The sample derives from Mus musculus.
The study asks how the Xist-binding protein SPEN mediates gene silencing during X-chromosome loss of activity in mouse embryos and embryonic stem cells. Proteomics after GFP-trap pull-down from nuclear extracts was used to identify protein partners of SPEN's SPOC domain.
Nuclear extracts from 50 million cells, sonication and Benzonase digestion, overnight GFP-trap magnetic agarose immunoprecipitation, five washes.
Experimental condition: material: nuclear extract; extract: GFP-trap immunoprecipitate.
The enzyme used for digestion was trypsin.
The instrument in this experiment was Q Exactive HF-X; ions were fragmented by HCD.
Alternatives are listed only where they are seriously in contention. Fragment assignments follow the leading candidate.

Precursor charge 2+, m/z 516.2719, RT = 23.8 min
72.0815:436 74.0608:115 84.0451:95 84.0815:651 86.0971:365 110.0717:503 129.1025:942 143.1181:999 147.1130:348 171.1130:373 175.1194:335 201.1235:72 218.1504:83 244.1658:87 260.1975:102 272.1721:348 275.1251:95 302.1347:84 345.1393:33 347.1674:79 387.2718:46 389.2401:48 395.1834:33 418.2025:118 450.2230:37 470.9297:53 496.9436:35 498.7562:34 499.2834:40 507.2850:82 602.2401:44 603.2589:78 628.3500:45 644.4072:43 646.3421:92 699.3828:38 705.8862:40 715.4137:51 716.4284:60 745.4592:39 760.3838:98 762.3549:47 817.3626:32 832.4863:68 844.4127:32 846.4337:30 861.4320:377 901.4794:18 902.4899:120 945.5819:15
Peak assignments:
a2 143.1181
y1-H2O 129.1025
Imm-K-NH3 84.0815
Imm-V 72.0815
y7 861.4320
b2 171.1130
Imm-L/I 86.0971
y1 147.1130
Imm-T 74.0608
y2 260.1975
y6 760.3838
Imm-E-H2O 84.0451
y5 646.3421
a3 244.1658
int(VT) 201.1235
y3 389.2401
y4-H2O 499.2834
int(TNE) 345.1393
y7-NH3 844.4127
Rank 1: AVTNEQELK
Reliability: 0.99
PTMs: none
Calculated mass: 1030.5295 Da
Precursor neutral mass: 1030.529 Da
Order not fixed by the main ion series: A1-V2, E5-Q6
Looks chimeric with: HHQEALSTKEVIR (3+, m/z 516.61): y1 175.1194, b2 275.1251, y3 387.2718, y5 644.4072, y6 745.4592, y7 832.4863